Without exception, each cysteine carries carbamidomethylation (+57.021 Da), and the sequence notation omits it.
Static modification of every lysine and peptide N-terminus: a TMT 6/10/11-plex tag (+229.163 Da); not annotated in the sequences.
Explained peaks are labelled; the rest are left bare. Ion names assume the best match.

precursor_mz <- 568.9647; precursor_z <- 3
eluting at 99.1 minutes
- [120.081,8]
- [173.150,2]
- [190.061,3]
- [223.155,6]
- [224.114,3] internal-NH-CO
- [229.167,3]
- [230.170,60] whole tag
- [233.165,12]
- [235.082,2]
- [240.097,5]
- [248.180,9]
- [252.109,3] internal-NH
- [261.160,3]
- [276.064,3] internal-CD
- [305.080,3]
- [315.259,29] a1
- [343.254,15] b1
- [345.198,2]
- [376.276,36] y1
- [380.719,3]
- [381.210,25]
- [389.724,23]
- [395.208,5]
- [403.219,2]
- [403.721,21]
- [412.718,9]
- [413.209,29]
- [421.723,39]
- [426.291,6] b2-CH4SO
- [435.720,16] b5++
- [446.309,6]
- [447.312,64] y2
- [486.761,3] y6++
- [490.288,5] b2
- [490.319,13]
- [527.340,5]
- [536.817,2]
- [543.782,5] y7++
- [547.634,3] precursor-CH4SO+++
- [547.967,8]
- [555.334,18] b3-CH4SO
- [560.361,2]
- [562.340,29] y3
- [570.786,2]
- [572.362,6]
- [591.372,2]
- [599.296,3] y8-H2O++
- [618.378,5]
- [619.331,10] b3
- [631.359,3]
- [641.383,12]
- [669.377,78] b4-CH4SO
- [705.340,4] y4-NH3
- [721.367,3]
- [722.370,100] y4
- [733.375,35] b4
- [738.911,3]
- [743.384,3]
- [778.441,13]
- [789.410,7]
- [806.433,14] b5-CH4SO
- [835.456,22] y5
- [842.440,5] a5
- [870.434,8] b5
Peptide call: IM(ox)ENHICDAK
Probability: 99%
Competing matches: none found
Modifications: oxidation on M2
Explained intensity: 65%
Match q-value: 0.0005
Precursor neutral mass: 1703.872 Da
Peptide ends: one end was not made by the enzyme
Stretches of unproven order: none

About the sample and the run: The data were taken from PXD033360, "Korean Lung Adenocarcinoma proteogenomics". organism=Homo sapiens. The sample: material: lung tissue; clinical group: never-smoker lung adenocarcinoma without EGFR or ALK alteration; extract: tryptic peptides, high-pH reversed-phase fraction, global proteome; fraction: 8. Peptides were produced with trypsin as the protease. Precursors were fragmented using HCD; instrument: Q Exactive.